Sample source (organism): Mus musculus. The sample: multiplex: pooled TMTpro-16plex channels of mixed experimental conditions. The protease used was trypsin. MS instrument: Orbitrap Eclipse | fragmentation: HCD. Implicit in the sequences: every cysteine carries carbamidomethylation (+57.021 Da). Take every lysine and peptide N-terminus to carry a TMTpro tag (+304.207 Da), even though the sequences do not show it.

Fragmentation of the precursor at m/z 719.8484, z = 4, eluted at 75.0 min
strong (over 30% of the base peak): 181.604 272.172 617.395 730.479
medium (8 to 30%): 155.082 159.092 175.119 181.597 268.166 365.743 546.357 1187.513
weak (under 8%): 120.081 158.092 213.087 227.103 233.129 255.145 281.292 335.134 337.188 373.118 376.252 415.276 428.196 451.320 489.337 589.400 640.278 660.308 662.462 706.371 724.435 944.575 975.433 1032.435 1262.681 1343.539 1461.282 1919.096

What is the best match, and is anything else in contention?
1. ALGALVDSCAPGLCPDWESWDPR (confident, 99%)

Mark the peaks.
175.119 -> y1+; 272.172 -> y2+; 660.308 -> y5+; 975.433 -> y7+; 1187.513 -> y9+; 376.252 -> b1+; 489.337 -> b2+; 546.357 -> b3+; 617.395 -> b4+; 730.479 -> b5+; 944.575 -> b7+; 1262.681 -> b10+; 158.092 -> y1-NH3+; 255.145 -> y2-NH3+; 589.400 -> a4+; 155.082 -> internal PG; 213.087 -> internal PD; 268.166 -> internal PGL; 373.118 -> internal CPD; 428.196 -> internal PGLC; 640.278 -> internal PGLCPD; 159.092 -> W immonium

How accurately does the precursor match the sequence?
A theoretical m/z of 719.8471 puts the error at +1.8 ppm.

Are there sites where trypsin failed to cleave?
There are none.

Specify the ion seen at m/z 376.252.
At m/z 376.252 the ion is b1+, which denotes the first residue (A), charge 1+.